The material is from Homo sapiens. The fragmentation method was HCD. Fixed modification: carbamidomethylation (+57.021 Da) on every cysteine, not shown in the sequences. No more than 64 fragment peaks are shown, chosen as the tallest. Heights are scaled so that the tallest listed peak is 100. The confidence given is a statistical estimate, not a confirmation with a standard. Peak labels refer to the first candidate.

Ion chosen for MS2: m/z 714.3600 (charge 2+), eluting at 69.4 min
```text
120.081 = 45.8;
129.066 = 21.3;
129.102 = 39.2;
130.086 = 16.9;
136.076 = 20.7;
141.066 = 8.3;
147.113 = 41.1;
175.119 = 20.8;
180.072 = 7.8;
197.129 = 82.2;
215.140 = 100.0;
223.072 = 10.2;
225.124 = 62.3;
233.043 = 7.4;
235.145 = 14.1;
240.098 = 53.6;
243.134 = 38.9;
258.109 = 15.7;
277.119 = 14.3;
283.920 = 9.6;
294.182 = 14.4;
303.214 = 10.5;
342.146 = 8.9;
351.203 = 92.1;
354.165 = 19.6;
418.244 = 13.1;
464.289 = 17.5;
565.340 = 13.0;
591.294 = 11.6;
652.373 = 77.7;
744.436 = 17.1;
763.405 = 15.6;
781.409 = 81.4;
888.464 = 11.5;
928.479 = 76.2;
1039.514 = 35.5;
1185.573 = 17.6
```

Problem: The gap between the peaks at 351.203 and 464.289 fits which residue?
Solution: They sit 113.086 apart, and that matches leucine or isoleucine (L/I) (residue mass 113.084).

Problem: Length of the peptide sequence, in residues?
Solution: Its length is 12 residues.

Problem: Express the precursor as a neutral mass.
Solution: 1426.705 Da [(m/z − 1.00728) × 2].

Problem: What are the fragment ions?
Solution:
- 147.113: y1 +K
- 294.182: y2 +F
- 351.203: y3 +G
- 464.289: y4 +I
- 565.340: y5 +T
- 652.373: y6 +S
- 781.409: y7 +E
- 928.479: y8 +F
- 1185.573: y10 +EQ
- 243.134: b2 +EL
- 129.102: y1-H2O
- 130.086: y1-NH3
- 763.405: y7-H2O
- 1039.514: y9-NH3
- 225.124: b2-H2O
- 354.165: b3-H2O
- 215.140: a2
- 240.098: int(EQ-H2O)
- 258.109: int(EQ)
- 277.119: int(FE)
- 120.081: imm(F)

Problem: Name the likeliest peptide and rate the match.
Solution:
  ELEQFESTIGFK	near certain

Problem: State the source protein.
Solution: Band 4.1-like protein 2 (EPB41L2, O43491), residues 463 to 474.

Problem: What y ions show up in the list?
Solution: y1, y2, y3, y4, y5, y6, y7, y8 and y10.

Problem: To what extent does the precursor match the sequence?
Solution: The theoretical value, m/z 714.3563, yields a relative error of +5.2 ppm.

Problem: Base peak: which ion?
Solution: The ion a2 gives the peak at m/z 215.140; it corresponds to the first 2 residues (EL), charge 1+, minus CO.